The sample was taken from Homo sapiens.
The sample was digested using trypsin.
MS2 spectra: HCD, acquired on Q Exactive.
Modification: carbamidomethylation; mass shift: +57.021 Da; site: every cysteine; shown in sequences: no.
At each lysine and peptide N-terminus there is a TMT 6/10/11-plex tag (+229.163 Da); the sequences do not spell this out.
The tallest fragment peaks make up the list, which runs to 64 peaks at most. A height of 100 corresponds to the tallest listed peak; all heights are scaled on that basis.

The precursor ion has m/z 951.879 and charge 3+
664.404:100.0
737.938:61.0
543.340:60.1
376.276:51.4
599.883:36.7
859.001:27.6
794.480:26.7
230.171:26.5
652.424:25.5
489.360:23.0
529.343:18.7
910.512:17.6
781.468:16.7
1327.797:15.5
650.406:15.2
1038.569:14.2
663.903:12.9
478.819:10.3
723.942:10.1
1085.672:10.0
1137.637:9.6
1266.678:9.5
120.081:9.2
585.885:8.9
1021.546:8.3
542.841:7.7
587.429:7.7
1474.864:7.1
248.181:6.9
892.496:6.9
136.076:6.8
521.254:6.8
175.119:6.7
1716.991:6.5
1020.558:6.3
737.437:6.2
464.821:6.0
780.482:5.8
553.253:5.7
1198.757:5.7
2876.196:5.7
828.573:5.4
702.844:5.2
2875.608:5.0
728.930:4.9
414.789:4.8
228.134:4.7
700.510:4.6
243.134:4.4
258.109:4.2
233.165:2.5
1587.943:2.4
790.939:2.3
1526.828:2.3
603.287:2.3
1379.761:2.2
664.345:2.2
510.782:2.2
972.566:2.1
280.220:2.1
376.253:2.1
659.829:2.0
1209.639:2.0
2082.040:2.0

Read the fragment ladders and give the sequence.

The precursor ion at m/z 951.879 carries charge 3+, so its neutral mass is 2852.615 Da.

Stepping through the y ions from the C-terminus, beginning from water plus a proton (19.018):
y1 376.276: +357.258 = K(+229.16)
y2 489.360: +113.084 = L/I
y3 652.424: +163.064 = Y
y4 781.468: +129.044 = E
y5 910.512: +129.044 = E
y6 1038.569: +128.057 = Q
y7 1137.637: +99.068 = V
y8 1266.678: +129.041 = E
y9 1379.761: +113.083 = L/I
y10 1526.828: +147.067 = F
Delta mass, final y ion to intact peptide (MH+): 1326.79 = a stretch that the mass alone does not identify

Start at 1.007 (a proton) and follow the b series from the N-terminus:
b1 587.429: +586.422 = K(+229.16) with the terminal +229.16
b2 700.510: +113.081 = L/I
b3 828.573: +128.063 = Q
b5 1085.672: +257.099 = maybe A + W, or C(+57.02) + P, or E + Q; order not shown
b6 1198.757: +113.085 = L/I
b7 1327.797: +129.040 = E
b8 1474.864: +147.067 = F
b9 1587.943: +113.079 = L/I
b10 1716.991: +129.048 = E

From these steps alone: KLQ[gap 257.099]LEFLEVQEEYLK. L stands for leucine or isoleucine, which have the same mass.

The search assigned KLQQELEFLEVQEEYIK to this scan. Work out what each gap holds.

Gap 257.099 -> QE (257.101)
Total: 2852.614 Da calculated, 2852.615 Da from the precursor.

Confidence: 0.99
Assignments: {"y1": 376.276, "y2": 489.360, "y3": 652.424, "y4": 781.468, "y5": 910.512, "y6": 1038.569, "y7": 1137.637, "y8": 1266.678, "y9": 1379.761, "y10": 1526.828, "b1": 587.429, "b2": 700.510, "b3": 828.573, "b3(2+)": 414.789, "b4(2+)": 478.819, "b5": 1085.672, "b5(2+)": 543.340, "b6": 1198.757, "b6(2+)": 599.883, "b7": 1327.797, "b7(2+)": 664.404, "b8": 1474.864, "b8(2+)": 737.938, "b9": 1587.943, "b9(2+)": 794.480, "b10": 1716.991, "b10(2+)": 859.001, "b12(2+)": 972.566, "y5-H2O": 892.496, "y6-H2O": 1020.558, "y6-NH3": 1021.546, "y6-H2O(2+)": 510.782, "b8-H2O(2+)": 728.930, "internal-VQ": 228.134, "internal-EL": 243.134, "internal-QE": 258.109, "imm(F)": 120.081, "imm(Y)": 136.076, "intact tag": 230.171}